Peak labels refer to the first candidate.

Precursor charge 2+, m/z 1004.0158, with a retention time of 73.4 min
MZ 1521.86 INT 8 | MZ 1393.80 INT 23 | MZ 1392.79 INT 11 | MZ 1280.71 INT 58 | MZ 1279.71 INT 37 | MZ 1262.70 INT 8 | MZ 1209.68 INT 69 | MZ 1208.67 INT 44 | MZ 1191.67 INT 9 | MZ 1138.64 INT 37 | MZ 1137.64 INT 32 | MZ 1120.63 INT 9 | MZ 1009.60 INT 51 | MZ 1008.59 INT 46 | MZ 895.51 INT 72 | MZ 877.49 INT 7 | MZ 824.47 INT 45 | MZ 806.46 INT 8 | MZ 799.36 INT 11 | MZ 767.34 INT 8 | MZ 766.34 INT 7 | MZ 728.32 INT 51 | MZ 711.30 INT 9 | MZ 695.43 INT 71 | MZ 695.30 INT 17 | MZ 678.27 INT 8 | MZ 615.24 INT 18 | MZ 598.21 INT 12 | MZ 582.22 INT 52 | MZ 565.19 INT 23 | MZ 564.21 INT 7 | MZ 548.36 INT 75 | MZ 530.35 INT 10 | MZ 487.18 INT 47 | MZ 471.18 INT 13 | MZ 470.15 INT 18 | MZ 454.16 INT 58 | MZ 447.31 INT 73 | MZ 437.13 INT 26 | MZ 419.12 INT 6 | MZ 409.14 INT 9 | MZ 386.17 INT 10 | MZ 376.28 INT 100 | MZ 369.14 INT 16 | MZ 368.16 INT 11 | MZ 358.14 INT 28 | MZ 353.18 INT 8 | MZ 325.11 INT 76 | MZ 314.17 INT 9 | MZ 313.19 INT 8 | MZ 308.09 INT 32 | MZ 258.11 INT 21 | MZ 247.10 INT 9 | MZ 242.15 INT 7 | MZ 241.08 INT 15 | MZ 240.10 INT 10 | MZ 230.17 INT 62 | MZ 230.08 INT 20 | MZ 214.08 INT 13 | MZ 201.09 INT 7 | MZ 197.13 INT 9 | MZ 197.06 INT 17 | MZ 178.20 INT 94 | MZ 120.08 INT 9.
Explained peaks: none
Sequence: none found
Precursor neutral mass: 2006.017 Da

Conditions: Species: Mus musculus. Sample details: run type: fraction series; material: liver; genotype: Hlcs floxed; time: 24 h fasted; tmt mix: eGFP-injected control and iCre-injected Hlcs liver knockout; fraction: 19. Protease for the digest: trypsin. The measurements used Orbitrap Fusion Lumos as the mass spectrometer and HCD for fragmentation.